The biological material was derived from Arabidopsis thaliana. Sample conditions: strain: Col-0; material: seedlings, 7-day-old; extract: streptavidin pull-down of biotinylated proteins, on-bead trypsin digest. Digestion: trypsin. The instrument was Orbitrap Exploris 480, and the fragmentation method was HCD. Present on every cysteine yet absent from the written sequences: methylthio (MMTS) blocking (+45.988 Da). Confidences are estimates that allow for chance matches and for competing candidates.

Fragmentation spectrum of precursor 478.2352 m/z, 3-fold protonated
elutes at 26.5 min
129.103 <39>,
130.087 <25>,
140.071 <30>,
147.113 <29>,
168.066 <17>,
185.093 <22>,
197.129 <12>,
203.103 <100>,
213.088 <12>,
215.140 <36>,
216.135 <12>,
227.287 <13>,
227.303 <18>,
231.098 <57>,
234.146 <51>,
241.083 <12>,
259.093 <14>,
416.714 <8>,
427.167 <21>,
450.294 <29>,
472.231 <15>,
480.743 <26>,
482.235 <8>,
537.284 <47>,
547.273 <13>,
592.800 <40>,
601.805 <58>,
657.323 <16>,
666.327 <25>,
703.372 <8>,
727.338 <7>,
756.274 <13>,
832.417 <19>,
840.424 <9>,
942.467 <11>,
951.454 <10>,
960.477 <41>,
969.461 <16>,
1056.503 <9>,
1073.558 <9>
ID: TEEIQERPSESK
Match confidence: almost certain, 99%
Not ruled out: none in contention
PTMs: none
Theoretical neutral mass: 1431.6842 Da
Precursor mass error: -0.3 ppm
Intensity explained: 74%
Neutral mass: 1431.684 Da
Peak assignments: y1 +K 147.11 | y2 +S 234.15 | y5 +PSE 547.27 | y6 +R 703.37 | y7 +E 832.42 | y7(2+) 416.71 | y8 +Q 960.48 | y8(2+) 480.74 | y9 +I 1073.56 | y9(2+) 537.28 | y10(2+) +E 601.81 | y11(2+) +E 666.33 | b2 +TE 231.10 | y1-18 129.10 | y1-17 130.09 | y2-18 216.14 | y8-18 942.47 | y10-18(2+) 592.80 | y11-18(2+) 657.32 | b2-18 213.09 | a2 203.10 | precursor-18(3+) 472.23 | internal PS 185.09 | internal EE-18 241.08 | internal EE 259.09